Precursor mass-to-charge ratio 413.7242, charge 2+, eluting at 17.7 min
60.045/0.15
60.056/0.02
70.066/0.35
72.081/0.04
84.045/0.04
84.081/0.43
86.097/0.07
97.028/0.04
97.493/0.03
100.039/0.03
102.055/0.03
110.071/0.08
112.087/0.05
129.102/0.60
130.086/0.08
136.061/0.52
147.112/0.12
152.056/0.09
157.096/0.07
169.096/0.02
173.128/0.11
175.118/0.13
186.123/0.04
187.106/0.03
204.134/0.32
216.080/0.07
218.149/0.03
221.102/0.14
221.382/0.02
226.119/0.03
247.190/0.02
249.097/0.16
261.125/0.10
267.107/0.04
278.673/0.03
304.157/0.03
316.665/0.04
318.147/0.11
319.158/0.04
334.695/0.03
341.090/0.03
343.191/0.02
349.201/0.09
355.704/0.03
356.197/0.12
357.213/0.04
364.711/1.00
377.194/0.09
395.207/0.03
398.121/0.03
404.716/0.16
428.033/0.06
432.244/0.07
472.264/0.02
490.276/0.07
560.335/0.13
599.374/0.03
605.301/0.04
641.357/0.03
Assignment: EHKLDGK - highly likely, 85%
Modifications: none; Calculated monoisotopic mass: 825.4345 Da; Matched intensity: 43%; Cleavages seen: 6 of 6; Residues whose order the peaks leave open: none
Interpreted peaks: 147.112 is y1+; 204.134 is y2+; 319.158 is y3+; 432.244 is y4+; 560.335 is y5+; 349.201 is y6++; 267.107 is b2+; 395.207 is b3+; 129.102 is y1-H2O+; 130.086 is y1-NH3+; 186.123 is y2-H2O+; 187.106 is y2-NH3+; 249.097 is b2-H2O+; 377.194 is b3-H2O+; 490.276 is b4-H2O+; 605.301 is b5-H2O+; 102.055 is a1+; 404.716 is parent-H2O++; 357.213 is internal-KLD; 84.045 is immonium E-H2O; 84.081 is immonium K-NH3; 86.097 is immonium L/I; 110.071 is immonium H

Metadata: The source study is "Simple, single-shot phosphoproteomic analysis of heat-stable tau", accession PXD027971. The study covers Macaca mulatta and Rattus norvegicus. Recorded for this sample: material: dorsolateral prefrontal cortex; time: 7 years of age; age group: young; extract: heat-stable fraction, TiO2 phosphopeptide enrichment. enzyme=trypsin. Mass spectrometer used: Q Exactive.